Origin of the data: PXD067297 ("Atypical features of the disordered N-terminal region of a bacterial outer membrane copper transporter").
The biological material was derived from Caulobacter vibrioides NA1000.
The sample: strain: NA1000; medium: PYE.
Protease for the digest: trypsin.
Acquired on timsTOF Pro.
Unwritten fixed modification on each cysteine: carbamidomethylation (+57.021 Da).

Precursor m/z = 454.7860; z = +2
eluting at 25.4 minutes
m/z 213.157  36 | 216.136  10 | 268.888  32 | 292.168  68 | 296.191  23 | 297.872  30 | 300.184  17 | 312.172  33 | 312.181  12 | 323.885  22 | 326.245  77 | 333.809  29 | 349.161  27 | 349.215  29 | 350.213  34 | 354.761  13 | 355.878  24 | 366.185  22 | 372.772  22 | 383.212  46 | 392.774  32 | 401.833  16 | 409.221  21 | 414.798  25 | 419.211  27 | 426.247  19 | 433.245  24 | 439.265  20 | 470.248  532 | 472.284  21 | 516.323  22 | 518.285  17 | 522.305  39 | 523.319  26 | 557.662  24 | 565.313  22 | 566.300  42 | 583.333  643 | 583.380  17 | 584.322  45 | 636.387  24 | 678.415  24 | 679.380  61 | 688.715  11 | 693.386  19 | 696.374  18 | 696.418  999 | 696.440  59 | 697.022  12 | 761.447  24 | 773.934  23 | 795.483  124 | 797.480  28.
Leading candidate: LVLLSAHR - high, 99%
Mods: none | Molecular formula: C41H73N13O10 | Error: -3.2 ppm | Intensity explained: 74% | Protein: DNA-directed RNA polymerase subunit omega (rpoZ, B8H618) | Residues: 19-26 | Protein's organism: Caulobacter vibrioides | Stretches of unproven order: H7-R8
What each peak is: {"b2+": 213.157, "y5++": 292.168, "y2+": 312.181, "b3+": 326.245, "y3-NH3+": 366.185, "y3+": 383.212, "int LSAH": 409.221, "y4+": 470.248, "y5-H2O+": 565.313, "y5-NH3+": 566.300, "y5+": 583.333, "y6-H2O+": 678.415, "y6-NH3+": 679.380, "y6+": 696.418, "y7+": 795.483}